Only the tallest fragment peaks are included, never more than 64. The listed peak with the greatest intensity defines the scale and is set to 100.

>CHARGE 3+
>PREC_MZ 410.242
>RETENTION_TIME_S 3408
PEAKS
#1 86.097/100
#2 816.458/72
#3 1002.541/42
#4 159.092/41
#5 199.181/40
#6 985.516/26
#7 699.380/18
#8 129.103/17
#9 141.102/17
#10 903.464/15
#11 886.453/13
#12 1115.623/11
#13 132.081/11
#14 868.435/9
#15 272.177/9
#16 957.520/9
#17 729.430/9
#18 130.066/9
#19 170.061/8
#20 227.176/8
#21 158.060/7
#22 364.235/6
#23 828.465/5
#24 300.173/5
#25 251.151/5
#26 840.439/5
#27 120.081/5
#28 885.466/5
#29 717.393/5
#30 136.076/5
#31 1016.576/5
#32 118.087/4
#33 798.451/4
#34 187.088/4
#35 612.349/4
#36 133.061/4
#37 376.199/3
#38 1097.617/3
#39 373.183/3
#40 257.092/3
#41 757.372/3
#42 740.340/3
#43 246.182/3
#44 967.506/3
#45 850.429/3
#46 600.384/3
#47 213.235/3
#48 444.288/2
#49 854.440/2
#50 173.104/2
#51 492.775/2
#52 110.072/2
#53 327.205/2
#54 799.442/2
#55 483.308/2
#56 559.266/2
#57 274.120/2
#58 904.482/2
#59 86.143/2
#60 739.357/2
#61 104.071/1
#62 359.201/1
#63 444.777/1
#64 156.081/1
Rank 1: ILWSERPTKV
Match confidence: secure, 99%
Elemental formula: C57H93N15O15 | Monoisotopic mass: 1227.6976 Da | Intensity explained: 64% | Backbone bonds with an ion: 8 of 9 | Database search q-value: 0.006 | Taxon: Homo sapiens | Measured neutral mass: 1227.704 Da | Residues the ladder does not order: P7-T8
Matched peaks:
ion	m/z
immonium L/I	86.097
y(1)	118.087
immonium W	159.092
a(2)	199.181
b(2)	227.176
y(2)	246.182
int LW-28	272.177
int WS	274.120
int LW	300.173
int PTK	327.205
int SER	373.183
y(4)	444.288
int RPTK	483.308
y(8)-18(2+)	492.775
int WSER	559.266
y(5)	600.384
y(6)	729.430
y(7)-18	798.451
y(7)-17	799.442
y(7)	816.458
y(8)-17	985.516
y(8)	1002.541
y(9)-18	1097.617
y(9)	1115.623

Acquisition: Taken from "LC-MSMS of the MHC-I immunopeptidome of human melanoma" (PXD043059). The sample was sourced from Homo sapiens. Sample details: extract: MHC class I immunoprecipitated peptides. These peptides were analyzed without prior protease digestion. The data come from orbitrap.